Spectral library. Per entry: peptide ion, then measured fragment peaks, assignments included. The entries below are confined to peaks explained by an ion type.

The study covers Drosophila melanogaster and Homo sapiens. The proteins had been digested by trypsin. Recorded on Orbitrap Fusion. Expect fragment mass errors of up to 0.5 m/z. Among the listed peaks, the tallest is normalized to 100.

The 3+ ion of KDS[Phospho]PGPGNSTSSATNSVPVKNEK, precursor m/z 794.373
    129.1 = 20 [y1-18]
    147.0 = 9 [y1]
    216.0 = 7 [a2]
    244.1 = 12 [b2]
    313.1 = 14 [b3-98]
    357.8 = 40 [y6(2+)]
    390.2 = 6 [y3]
    411.1 = 7 [b3]
    507.7 = 8 [y9(2+)]
    518.1 = 14 [y4]
    558.7 = 13 [y10(2+)]
    585.0 = 10 [b13-98(2+) or y11-18(2+)]
    617.3 = 6 [y5]
    657.6 = 10 [y20(3+)]
    680.9 = 8 [y13(2+)]
    714.3 = 100 [y6]
    715.3 = 45 [y6 isotope]
    735.7 = 8 [b16-98(2+)]
    761.8 = 50 [prec-98(3+)]
    775.9 = 18 [b16-18(2+)]
    784.9 = 12 [b16(2+)]
    788.6 = 20 [prec-18(3+)]
    813.4 = 17 [y7]
    833.3 = 5 [b8]
    900.5 = 20 [y8]
    986.3 = 40 [y20(2+)]
    1014.5 = 12 [y9]
    1015.4 = 9 [y9 isotope]
    1090.3 = 5 [b11-18]
    1115.4 = 14 [y10]
    1116.5 = 5 [y10 isotope]
    1127.4 = 6 [y22(2+)]
Certainty: strong, 90%